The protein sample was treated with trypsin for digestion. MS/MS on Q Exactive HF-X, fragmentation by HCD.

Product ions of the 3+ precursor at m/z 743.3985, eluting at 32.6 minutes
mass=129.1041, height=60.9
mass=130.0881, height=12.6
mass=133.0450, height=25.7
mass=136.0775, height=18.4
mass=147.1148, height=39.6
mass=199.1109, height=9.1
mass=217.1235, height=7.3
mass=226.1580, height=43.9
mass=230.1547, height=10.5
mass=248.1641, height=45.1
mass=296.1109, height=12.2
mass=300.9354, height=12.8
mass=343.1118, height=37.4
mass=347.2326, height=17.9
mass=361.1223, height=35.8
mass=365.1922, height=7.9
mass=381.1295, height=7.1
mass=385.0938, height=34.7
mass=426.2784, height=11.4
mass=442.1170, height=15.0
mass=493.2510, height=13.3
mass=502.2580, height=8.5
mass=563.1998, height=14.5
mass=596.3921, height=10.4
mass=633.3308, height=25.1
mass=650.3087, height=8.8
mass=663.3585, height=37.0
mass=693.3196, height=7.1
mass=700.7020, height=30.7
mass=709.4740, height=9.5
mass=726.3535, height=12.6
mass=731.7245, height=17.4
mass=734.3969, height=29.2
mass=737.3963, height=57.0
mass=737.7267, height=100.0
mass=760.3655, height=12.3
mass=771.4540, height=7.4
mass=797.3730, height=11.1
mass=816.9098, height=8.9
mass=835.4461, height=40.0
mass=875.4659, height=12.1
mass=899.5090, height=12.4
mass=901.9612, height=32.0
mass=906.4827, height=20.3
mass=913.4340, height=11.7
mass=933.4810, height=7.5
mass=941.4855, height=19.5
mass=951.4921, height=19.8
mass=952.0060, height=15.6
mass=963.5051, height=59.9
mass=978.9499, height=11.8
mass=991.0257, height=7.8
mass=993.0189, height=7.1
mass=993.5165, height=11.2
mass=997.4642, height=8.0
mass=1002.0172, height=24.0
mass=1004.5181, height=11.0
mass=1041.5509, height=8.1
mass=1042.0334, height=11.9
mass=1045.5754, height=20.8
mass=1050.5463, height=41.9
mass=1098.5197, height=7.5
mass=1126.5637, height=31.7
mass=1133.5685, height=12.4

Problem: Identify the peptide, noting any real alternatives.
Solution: KPTVGLLNNGTEENKGNDVTK, 99%

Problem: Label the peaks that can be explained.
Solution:
  147.1148 y1 +K
  248.1641 y2 +T
  347.2326 y3 +V
  633.3308 y6 +GND
  875.4659 y8 +NK
  1004.5181 y9 +E
  1133.5685 y10 +E
  760.3655 y14(2+)
  816.9098 y15(2+) +L
  901.9612 y17(2+) +GL
  951.4921 y18(2+) +V
  1002.0172 y19(2+) +T
  1050.5463 y20(2+) +P
  700.7020 y20(3+)
  226.1580 b2 +KP
  426.2784 b4 +TV
  596.3921 b6 +GL
  709.4740 b7 +L
  734.3969 b14(2+)
  941.4855 b18(2+)
  991.0257 b19(2+) +V
  1041.5509 b20(2+) +T
  129.1041 y1-H2O
  130.0881 y1-NH3
  230.1547 y2-H2O
  993.0189 y19-H2O(2+)
  993.5165 y19-NH3(2+)
  1042.0334 y20-NH3(2+)
  737.3963 parent-H2O(3+)
  737.7267 parent-NH3(3+)
  199.1109 internal PT
Looks chimeric with: EAC[+57.0215]YGATAGIQM[+15.9949]AK [z=2] - b3 361.1223, y3 365.1922, y4 493.2510, y6 663.3585, y8 835.4461, y9 906.4827, y10 963.5051